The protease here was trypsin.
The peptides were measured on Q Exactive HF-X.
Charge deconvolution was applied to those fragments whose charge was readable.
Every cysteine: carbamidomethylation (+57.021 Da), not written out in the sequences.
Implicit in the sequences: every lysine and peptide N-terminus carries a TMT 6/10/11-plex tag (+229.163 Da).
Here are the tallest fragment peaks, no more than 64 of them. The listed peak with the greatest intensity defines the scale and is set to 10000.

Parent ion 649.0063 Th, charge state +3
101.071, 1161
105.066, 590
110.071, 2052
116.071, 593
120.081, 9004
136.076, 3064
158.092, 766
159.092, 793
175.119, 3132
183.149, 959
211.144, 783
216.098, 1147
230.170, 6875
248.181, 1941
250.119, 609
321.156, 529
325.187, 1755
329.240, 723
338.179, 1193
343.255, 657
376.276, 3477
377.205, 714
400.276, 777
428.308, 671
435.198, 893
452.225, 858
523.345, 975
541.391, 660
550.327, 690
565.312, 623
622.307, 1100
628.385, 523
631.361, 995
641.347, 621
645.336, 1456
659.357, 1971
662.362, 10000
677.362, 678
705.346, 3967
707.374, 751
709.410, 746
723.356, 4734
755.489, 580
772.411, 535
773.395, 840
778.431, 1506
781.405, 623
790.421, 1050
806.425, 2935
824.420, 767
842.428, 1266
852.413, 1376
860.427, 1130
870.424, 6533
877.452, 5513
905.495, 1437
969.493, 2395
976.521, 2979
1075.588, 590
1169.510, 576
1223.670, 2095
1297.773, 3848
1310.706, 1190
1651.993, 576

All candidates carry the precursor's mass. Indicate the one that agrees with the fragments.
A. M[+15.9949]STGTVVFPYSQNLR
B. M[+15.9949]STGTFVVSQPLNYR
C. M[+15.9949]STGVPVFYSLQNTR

M[+15.9949]STGTFVVSQPLNYR, option B. Compare the matched b and y ions: 6 for A, 14 for B and 5 for C.

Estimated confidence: 99%
Fragment ions: 175.119 = y1; 338.179 = y2; 452.225 = y3; 565.312 = y4; 662.362 = y5; 790.421 = y6; 877.452 = y7; 976.521 = y8; 1075.588 = y9; 377.205 = b1; 622.307 = b4; 723.356 = b5; 870.424 = b6; 969.493 = b7; 158.092 = y1-NH3; 321.156 = y2-NH3; 435.198 = y3-NH3; 645.336 = y5-NH3; 773.395 = y6-NH3; 860.427 = y7-NH3; 659.357 = b5-CH4SO; 705.346 = b5-H2O; 806.425 = b6-CH4SO; 852.413 = b6-H2O; 905.495 = b7-CH4SO; 842.428 = a6; 183.149 = internal-PL-CO; 211.144 = internal-PL; 216.098 = internal-SQ; 325.187 = internal-PLN; 101.071 = imm(Q); 120.081 = imm(F); 136.076 = imm(Y); 230.170 = intact tag